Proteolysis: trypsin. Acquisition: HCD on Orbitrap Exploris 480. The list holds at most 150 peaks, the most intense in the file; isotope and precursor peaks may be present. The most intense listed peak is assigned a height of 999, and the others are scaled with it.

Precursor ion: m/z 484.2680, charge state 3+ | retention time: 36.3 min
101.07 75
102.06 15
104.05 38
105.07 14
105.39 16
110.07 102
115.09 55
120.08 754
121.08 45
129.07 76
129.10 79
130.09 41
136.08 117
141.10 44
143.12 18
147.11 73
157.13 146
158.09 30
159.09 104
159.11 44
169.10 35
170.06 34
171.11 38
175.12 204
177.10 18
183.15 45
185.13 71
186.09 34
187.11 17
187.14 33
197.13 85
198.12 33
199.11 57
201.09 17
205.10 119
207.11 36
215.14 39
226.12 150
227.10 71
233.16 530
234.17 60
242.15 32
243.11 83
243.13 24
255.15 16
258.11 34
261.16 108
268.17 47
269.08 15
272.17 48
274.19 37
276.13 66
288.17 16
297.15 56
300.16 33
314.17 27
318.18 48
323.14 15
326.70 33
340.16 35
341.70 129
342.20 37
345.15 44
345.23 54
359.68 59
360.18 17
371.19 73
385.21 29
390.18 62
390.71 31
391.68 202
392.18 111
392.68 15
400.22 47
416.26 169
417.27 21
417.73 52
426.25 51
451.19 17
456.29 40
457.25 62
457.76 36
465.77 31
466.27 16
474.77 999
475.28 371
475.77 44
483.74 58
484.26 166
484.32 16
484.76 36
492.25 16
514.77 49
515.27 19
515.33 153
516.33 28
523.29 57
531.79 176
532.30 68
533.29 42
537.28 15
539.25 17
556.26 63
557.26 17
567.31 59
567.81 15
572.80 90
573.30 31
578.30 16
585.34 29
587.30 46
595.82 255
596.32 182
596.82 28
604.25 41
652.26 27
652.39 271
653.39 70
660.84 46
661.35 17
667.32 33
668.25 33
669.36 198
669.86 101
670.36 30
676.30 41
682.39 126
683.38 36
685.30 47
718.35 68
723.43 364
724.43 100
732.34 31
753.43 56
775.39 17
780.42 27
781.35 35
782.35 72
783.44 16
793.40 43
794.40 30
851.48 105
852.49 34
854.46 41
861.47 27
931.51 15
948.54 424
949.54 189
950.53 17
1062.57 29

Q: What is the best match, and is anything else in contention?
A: {"IFGANPQAHVAAVR": "high, 99%"}

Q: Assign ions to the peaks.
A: 101.07 imm. Q, 110.07 imm. H, 120.08 imm. F, 121.08 imm. F M+1, 129.07 int. GA, 143.12 int. VA-CO, 158.09 y1-NH3, 171.11 int. VA, 175.12 y1, 177.10 int. FG-CO, 186.09 int. AN, 198.12 int. PQ-CO, 205.10 int. FG, 226.12 int. PQ, 233.16 a2, 234.17 a2 M+1, 242.15 int. VAA, 243.11 int. GAN, 261.16 b2, 274.19 y2, 276.13 int. FGA, 297.15 int. PQA, 318.18 b3, 326.70 y6^2, 340.16 int. NPQ, 345.23 y3, 390.18 int. FGAN, 416.26 y4, 417.73 y8-NH3^2, 426.25 y8^2, 474.77 y9^2, 475.28 y9^2 M+1, 475.77 y9^2 M+2, 515.33 y5, 516.33 y5 M+1, 531.79 y10^2, 532.30 y10^2 M+1, 533.29 int. PQAHV, 567.31 y11^2, 567.81 y11^2 M+1, 595.82 y12^2, 596.32 y12^2 M+1, 596.82 y12^2 M+2, 652.39 y6, 653.39 y6 M+1, 660.84 y13-NH3^2, 661.35 y13-NH3^2 M+1, 669.36 y13^2, 669.86 y13^2 M+1, 670.36 y13^2 M+2, 723.43 y7, 724.43 y7 M+1, 851.48 y8, 852.49 y8 M+1, 931.51 y9-NH3, 948.54 y9, 949.54 y9 M+1, 950.53 y9 M+2, 1062.57 y10